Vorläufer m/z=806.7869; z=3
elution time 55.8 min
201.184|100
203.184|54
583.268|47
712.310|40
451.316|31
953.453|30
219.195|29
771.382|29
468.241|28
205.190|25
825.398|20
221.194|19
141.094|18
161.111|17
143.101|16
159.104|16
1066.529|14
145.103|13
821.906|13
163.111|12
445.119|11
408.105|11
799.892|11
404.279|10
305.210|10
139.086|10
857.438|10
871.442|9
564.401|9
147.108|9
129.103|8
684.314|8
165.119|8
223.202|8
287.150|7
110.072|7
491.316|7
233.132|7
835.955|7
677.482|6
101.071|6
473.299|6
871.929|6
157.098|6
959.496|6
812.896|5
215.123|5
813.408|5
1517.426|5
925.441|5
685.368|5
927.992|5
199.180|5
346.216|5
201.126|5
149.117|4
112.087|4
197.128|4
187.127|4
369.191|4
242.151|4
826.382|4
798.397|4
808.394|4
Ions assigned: y1 at 451.32, y2 at 564.40, y3 at 677.48, b1 at 468.24, b2 at 583.27, b3 at 712.31, b4 at 825.40, b5 at 953.45, b6 at 1066.53, b8²⁺ at 685.37, b10²⁺ at 771.38, b11²⁺ at 821.91, b12²⁺ at 871.44, b13²⁺ at 927.99, b11-H2O²⁺ at 812.90, a3 at 684.31, imm Q at 101.07, imm R-NH3 at 112.09, whole tag at 305.21, b11-H2O²⁺ iso1 at 813.41, b12²⁺ iso1 at 871.93
Leading candidate: [iTRAQ8plex]-M[Dioxidation]DELQLFRGDTVLLK[iTRAQ8plex]
Est. probability: 0.90
Explained intensity: 39%
Cleavages seen: 12 of 14
Measured neutral mass: 2417.339 Da

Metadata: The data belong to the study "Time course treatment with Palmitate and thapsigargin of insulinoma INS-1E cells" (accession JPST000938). Taxon: Rattus rattus. The sample: material: INS-1E insulinoma cells; strain: INS-1E. Proteins were digested with trypsin. Which instrument and fragmentation? LTQ Orbitrap Velos and HCD.